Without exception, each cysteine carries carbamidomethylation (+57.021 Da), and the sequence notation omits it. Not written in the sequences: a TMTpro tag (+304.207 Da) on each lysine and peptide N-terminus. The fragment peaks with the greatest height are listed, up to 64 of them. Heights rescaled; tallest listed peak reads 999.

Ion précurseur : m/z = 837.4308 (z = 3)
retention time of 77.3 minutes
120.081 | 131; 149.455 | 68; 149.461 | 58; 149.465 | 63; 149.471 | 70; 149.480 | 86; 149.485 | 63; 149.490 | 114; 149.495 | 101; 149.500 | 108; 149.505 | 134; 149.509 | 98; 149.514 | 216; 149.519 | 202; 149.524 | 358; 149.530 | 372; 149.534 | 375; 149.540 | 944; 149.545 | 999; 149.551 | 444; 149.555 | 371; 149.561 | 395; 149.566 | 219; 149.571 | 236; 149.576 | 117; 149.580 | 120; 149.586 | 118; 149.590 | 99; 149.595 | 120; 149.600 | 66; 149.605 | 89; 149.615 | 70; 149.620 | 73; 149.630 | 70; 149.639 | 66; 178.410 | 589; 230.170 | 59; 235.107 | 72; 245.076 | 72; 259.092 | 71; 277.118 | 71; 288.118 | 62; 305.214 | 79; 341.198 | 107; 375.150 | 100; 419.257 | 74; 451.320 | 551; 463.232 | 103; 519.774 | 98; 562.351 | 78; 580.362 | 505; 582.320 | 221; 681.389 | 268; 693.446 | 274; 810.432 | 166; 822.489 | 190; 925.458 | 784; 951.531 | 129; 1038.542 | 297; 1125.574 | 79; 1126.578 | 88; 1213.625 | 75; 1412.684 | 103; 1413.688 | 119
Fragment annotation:
* 451.320 = y1 +K
* 580.362 = y2 +E
* 693.446 = y3 +L
* 822.489 = y4 +E
* 951.531 = y5 +E
* 1213.625 = y7 +DF
* 419.257 = b1 +N
* 582.320 = b2 +Y
* 681.389 = b3 +V
* 810.432 = b4 +E
* 925.458 = b5 +D
* 1038.542 = b6 +I
* 1125.574 = b7 +S
* 1412.684 = b10 +TAD
* 562.351 = y2-H2O
* 288.118 = int(TAD)
* 375.150 = int(STAD)
* 120.081 = Imm-F
* 305.214 = tag ion
* 1126.578 = b7 13C
* 1413.688 = b10 13C
Rank 1: NYVEDISTADFEELEK (99%)
Modified residues: only the fixed ones | Formula: C99[13C]14H174N20[15N]4O39 | Bonds covered: 14 of 15 | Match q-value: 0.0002 | Protein match: 1-phosphatidylinositol 4,5-bisphosphate phosphodiesterase gamma-2 (PLCG2, P16885) | Residues: 822-837 | Taxon: Homo sapiens | Termini: one end was not made by the enzyme | Order not shown by the fragments: T8-A9

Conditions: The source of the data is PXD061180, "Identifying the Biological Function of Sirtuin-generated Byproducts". Sample organism: Homo sapiens. Experimental condition: strain: HCT116; material: cell lysate; extract: soluble fraction after 48-58 °C heat gradient; multiplexed treatments: water control, O-acetyl-ADP-ribose, ADP-ribose, nicotinamide, NAD, AMP (1 mM each). The protein sample was treated with trypsin for digestion. Fragmentation: HCD; instrument: Orbitrap Fusion Lumos.